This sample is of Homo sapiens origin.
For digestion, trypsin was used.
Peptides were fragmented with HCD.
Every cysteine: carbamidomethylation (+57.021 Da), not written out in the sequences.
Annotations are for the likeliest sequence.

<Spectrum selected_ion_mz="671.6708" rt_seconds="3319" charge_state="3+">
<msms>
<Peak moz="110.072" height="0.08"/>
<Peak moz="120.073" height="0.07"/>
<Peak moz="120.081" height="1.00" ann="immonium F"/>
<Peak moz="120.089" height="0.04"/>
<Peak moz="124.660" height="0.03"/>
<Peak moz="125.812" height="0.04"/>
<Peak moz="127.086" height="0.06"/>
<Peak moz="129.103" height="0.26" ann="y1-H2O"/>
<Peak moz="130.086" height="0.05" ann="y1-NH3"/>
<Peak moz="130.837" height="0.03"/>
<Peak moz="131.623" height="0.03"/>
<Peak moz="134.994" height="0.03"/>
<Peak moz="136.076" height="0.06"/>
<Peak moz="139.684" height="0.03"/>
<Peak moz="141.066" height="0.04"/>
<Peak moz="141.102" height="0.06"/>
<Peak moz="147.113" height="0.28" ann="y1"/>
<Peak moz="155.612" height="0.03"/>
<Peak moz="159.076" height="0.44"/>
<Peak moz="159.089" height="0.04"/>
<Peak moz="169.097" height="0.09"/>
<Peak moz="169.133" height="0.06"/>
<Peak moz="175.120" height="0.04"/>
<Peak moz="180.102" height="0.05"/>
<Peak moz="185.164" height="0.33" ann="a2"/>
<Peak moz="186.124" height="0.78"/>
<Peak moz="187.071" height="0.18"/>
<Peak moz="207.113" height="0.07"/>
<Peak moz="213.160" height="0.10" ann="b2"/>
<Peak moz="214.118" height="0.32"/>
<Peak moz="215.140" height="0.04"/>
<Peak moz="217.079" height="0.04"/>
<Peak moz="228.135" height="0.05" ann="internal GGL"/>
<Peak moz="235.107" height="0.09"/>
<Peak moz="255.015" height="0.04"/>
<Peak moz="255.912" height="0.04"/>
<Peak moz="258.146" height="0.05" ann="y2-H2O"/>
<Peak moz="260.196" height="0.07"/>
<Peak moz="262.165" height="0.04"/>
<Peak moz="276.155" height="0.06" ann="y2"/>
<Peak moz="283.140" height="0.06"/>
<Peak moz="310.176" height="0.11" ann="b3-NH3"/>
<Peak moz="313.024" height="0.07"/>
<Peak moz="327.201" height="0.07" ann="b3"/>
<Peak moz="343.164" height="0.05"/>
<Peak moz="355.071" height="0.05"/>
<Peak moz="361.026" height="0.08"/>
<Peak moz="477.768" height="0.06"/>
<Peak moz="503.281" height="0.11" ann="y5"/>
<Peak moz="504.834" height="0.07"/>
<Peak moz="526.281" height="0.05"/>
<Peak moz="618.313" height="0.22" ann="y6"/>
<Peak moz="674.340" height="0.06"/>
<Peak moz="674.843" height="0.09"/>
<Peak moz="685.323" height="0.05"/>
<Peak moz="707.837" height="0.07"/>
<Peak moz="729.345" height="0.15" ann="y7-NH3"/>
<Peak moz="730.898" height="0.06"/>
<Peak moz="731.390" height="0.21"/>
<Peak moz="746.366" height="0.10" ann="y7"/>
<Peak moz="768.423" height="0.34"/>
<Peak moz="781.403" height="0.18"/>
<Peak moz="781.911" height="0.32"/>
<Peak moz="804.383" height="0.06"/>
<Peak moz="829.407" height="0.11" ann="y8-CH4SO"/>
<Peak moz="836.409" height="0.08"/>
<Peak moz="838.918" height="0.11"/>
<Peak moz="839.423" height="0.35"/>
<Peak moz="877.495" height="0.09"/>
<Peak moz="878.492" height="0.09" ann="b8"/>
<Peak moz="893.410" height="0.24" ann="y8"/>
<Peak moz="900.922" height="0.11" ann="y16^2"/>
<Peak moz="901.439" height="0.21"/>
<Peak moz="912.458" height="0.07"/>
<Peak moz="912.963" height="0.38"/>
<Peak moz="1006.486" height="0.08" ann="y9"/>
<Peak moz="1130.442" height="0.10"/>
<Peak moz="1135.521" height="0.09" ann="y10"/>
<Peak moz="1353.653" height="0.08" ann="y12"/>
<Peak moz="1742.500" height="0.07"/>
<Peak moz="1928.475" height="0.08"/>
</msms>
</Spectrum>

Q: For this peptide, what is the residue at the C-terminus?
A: The residue is lysine (K).

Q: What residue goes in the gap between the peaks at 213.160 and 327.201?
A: A residue mass of 114.043, that of asparagine (N), matches the observed gap of 114.041.

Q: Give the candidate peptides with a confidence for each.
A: VLNVSFAFELM(ox)QDGGLEK
Conf.: confident, 99%